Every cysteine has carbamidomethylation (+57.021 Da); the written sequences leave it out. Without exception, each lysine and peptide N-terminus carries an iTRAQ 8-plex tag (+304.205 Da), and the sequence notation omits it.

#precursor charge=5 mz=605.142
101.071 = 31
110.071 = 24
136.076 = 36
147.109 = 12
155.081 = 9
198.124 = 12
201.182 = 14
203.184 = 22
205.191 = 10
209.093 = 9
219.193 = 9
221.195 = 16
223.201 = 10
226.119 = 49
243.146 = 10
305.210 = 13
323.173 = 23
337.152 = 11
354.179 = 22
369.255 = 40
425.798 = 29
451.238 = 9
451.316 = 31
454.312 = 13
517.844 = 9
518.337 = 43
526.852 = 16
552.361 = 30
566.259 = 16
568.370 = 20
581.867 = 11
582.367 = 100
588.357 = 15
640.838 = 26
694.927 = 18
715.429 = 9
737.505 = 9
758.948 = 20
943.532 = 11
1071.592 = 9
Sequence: KIGQQPQQPGAPPQQDYTK, 99%
Mods: only the fixed ones
Monoisotopic mass: 3020.6811 Da
Share of listed intensity explained: 61%
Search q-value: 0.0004
Residues the ladder does not order: P6-Q7, P9-A11, P12-D16
Ion assignments:
mz,ion
101.071,imm Q
136.076,imm Y
155.081,int(PG)
226.119,int(QP)
305.210,tag ion
369.255,b1^2
425.798,b2^2
451.316,y1
454.312,b3^2
518.337,b4^2
552.361,y2
582.367,b5^2
640.838,y8^2
694.927,b7^2
715.429,y3
737.505,b1
758.948,b8^2

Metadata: Taxonomy: Capra hircus. Digestion was done with trypsin. Instrument: Q Exactive HF.